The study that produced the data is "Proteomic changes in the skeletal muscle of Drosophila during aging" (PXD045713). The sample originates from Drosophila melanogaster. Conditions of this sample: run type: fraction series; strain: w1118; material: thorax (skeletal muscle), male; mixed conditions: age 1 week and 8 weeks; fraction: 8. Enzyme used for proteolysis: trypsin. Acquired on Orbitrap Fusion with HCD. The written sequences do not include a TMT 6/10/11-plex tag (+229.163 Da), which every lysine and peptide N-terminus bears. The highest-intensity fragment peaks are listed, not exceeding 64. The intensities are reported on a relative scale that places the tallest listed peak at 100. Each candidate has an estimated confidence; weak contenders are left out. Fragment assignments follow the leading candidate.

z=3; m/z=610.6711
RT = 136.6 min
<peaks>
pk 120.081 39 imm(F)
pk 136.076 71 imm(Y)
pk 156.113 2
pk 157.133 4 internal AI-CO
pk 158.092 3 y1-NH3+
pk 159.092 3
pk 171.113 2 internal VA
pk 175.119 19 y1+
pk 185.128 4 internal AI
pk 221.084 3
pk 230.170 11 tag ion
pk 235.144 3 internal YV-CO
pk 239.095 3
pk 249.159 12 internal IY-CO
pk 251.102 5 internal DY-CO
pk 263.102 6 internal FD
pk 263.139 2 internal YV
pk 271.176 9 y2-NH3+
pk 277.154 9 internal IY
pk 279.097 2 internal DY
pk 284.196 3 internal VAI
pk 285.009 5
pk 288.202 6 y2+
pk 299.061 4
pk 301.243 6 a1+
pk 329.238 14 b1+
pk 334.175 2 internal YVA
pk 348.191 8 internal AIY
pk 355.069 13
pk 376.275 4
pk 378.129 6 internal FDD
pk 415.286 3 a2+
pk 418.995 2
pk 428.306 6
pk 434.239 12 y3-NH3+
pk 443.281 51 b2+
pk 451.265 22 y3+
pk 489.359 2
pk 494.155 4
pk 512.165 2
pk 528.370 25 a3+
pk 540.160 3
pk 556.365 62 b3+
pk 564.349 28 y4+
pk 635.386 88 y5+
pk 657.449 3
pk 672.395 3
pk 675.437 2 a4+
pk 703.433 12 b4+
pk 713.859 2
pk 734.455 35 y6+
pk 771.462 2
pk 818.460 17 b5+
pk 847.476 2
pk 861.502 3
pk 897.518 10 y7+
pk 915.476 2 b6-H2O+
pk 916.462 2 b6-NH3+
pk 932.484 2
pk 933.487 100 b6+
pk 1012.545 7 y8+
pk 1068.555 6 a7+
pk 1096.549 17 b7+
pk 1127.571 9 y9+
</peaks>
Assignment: VNIFDDYVAIYIR
Probability correct: 99%
Modifications: only the fixed ones
Elemental formula: C84[13C]4H133N18[15N]O23
Calculated monoisotopic mass: 1828.9926 Da
Backbone bonds with an ion: 12 of 12
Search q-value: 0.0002
Protein match: Bent, isoform F (bt, D1YSG0)
Taxon: Drosophila melanogaster
Observed mass: 1828.991 Da